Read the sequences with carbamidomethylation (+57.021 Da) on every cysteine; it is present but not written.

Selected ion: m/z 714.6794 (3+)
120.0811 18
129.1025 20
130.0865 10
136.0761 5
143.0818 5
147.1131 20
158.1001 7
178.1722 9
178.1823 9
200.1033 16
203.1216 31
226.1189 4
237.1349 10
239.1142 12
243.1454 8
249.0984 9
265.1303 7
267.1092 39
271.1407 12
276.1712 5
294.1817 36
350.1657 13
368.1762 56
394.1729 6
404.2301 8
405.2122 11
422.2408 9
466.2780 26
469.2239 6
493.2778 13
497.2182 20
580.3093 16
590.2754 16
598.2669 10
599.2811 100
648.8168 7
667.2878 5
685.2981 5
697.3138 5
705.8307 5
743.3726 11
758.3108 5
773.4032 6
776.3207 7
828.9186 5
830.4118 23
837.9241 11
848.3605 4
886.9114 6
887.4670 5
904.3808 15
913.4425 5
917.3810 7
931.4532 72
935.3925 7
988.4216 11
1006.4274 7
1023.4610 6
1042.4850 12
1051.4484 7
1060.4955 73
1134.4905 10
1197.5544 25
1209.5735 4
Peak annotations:
  466.2780 y4
  886.9114 y16^2+
  143.0818 b2
  200.1033 b3
  271.1407 b4
  773.4032 y15-H3PO4^2+
  837.9241 y16-H3PO4^2+
  243.1454 a4
Match: AAGAVEAVCTGHTGKVS(ph)PPPR
Estimated probability: 0.60
Other contenders: AAGAVEAVCTGHT(ph)GKVSPPPR, probability 0.05; AAGAVEAVCT(ph)GHTGKVSPPPR, probability 0.05
The site of the modification is ambiguous.

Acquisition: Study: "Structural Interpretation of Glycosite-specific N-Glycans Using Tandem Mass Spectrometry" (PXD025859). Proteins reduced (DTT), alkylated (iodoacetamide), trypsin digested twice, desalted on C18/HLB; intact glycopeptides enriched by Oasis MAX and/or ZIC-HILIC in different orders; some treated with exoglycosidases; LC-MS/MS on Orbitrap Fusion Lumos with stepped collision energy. Experimental condition: organism: Mus musculus; material: brain; treatment: hexosaminidase. Enzyme used for proteolysis: trypsin. Fragmentation: HCD; instrument: Orbitrap Fusion Lumos.